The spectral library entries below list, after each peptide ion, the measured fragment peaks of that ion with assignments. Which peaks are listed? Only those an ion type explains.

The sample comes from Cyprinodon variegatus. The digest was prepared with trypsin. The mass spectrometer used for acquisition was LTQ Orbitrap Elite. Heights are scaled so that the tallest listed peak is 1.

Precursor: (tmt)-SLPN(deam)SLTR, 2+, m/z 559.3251
1. 112.09   0.053 = imm(R-NH3)
2. 158.09   0.118 = y_1-NH3
3. 175.12   0.452 = y_1
4. 230.17   0.974 = whole tag
5. 259.14   0.179 = y_2-NH3
6. 276.17   0.075 = y_2
7. 289.21   0.163 = a_1
8. 300.12   0.080 = internal-PN(deam)S
9. 317.20   0.480 = b_1
10. 372.23   0.039 = y_3-NH3
11. 389.25   0.051 = y_3
12. 402.29   0.199 = a_2
13. 430.29   0.519 = b_2
14. 476.28   1.000 = y_4
15. 591.31   0.209 = y_5
16. 642.37   0.334 = b_4
17. 671.33   0.108 = y_6-NH3
18. 688.36   0.234 = y_6
19. 711.39   0.055 = b_5-H2O
20. 729.40   0.326 = b_5
21. 842.48   0.044 = b_6
Assignment confidence: firm

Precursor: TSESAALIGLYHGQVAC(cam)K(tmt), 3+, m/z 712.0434
1. 102.05   0.260 = imm(E)
2. 110.07   0.680 = imm(H)
3. 136.08   0.232 = imm(Y)
4. 161.09   0.404 = a_2
5. 171.08   0.417 = b_2-H2O
6. 189.09   0.372 = b_2
7. 230.11   0.354 = internal-SAA
8. 230.17   0.881 = whole tag
9. 284.20   0.176 = internal-LIG
10. 286.10   0.271 = internal-SES-H2O
11. 304.11   0.241 = internal-SES
12. 318.13   0.078 = b_3
13. 323.15   0.133 = internal-HGQ
14. 355.23   0.079 = internal-ALIG
15. 376.28   0.448 = y_1
16. 387.15   0.111 = b_4-H2O
17. 536.31   0.308 = y_2
18. 607.34   0.644 = y_3
19. 706.41   0.319 = y_4
20. 834.47   0.173 = y_5
21. 874.46   0.078 = y_6-NH3
22. 891.49   1.000 = y_6
23. 1028.55   0.687 = y_7
Assignment confidence: firm

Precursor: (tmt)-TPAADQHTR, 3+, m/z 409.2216
1. 110.07   0.528 = imm(H)
2. 112.09   0.074 = imm(R-NH3)
3. 169.10   0.063 = internal-PA
4. 175.12   0.337 = y_1
5. 207.12   0.115 = y_3++
6. 230.17   0.478 = whole tag
7. 262.63   0.082 = y_4-NH3++
8. 276.17   0.226 = y_2
9. 303.22   0.186 = a_1
10. 331.22   1.000 = b_1
11. 413.23   0.238 = y_3
12. 471.31   0.067 = a_3
13. 499.31   0.494 = b_3
14. 524.26   0.167 = y_4-NH3
15. 541.28   0.169 = y_4
16. 570.35   0.143 = b_4
17. 656.31   0.173 = y_5
18. 685.37   0.127 = b_5
19. 727.34   0.106 = y_6
20. 798.39   0.085 = y_7
Assignment confidence: firm